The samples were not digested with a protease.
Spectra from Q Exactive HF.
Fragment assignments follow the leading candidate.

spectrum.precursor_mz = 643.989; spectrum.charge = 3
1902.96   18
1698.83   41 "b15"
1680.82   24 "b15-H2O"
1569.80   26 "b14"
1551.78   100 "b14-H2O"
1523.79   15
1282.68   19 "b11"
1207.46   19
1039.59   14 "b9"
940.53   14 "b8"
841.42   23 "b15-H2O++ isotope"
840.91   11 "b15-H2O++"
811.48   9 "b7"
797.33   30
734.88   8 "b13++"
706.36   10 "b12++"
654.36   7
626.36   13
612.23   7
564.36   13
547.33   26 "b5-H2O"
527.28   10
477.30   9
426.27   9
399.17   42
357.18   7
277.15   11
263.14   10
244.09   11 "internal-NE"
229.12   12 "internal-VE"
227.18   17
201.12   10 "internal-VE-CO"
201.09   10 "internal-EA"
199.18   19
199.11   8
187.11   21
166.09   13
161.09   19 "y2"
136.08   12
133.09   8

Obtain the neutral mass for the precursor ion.
It is 1928.945 Da, since (m/z − 1.00728) × 3 gives that value.

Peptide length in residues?
18 amino acid residues.

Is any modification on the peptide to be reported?
No reportable modification.

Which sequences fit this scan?
* IVHKSFVEVNEEGTEAAA | secure, 99%

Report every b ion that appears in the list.
b7, b8, b9, b11, b12, b13, b14 and b15.